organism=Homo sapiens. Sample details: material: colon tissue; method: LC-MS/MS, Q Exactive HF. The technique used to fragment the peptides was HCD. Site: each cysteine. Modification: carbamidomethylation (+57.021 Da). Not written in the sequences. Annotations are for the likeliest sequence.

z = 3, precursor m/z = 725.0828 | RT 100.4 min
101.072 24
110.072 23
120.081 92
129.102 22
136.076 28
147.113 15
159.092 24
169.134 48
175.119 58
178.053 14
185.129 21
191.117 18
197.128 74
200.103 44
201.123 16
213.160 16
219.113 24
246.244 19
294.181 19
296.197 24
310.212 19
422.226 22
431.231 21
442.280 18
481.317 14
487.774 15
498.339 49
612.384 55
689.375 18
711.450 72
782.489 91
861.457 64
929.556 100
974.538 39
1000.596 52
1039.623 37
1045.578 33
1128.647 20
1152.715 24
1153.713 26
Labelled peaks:
929.56,y8
120.08,immonium F
782.49,y7
711.45,y6
861.46,b9
175.12,y1
612.38,y5
1000.60,y9
498.34,y4
200.10,int AQ
974.54,b10
1045.58,b11
101.07,immonium Q
219.11,int AF
110.07,immonium H
422.23,b9-H2O^2
431.23,b9^2
185.13,int AL
1128.65,y10
191.12,int AF-CO
689.38,b7
487.77,b10^2
481.32,y4-NH3
Top hit: GINHPGITALAQAFAVNPLLR
Conf.: confident
PTMs: none; Elemental formula: C99H161N29O26; Calculated mass: 2172.2168 Da; Error: +4.5 ppm; Bonds covered: 11 of 20; Protein: Ran GTPase-activating protein 1 (RANGAP1, P46060); Taxon: Homo sapiens; Precursor neutral mass: 2172.227 Da; Order taken from the database: G1-I7, T8-A9, P18-L20